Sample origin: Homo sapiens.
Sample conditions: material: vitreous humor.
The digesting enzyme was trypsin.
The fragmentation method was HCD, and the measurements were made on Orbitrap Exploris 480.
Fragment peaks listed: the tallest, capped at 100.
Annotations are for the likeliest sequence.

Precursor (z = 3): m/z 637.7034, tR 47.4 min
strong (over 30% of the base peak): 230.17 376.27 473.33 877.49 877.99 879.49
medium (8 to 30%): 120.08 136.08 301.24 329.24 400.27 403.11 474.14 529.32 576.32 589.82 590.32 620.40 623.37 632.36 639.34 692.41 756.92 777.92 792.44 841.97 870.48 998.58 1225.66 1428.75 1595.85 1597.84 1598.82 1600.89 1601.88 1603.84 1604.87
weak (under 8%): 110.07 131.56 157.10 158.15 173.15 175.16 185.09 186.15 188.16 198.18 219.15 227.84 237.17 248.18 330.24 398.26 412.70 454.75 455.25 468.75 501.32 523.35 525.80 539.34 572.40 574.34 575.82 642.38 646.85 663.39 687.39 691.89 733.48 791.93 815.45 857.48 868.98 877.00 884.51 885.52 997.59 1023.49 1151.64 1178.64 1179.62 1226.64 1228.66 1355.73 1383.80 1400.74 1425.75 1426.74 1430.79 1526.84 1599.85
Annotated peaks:
376.27	y1
523.35	y2
620.40	y3
733.48	y4
884.51	y5
997.59	y6
663.39	y9++
691.89	y10++
791.93	y12++
329.24	b1
400.27	b2
529.32	b3
687.39	b5
815.45	b6
1178.64	b9
301.24	a1
501.32	a3
120.08	immonium F
230.17	whole tag
Peptide matches:
- [TMT6plex]-VAEGTQVLELPFK[TMT6plex] with a sodium ion in place of a proton (+21.982 Da); the site is not settled	90%
Protein: Antithrombin-III (SERPINC1, P01008) | Protein positions: 295-307 | Protein's organism: Homo sapiens | Measured neutral mass: 1910.088 Da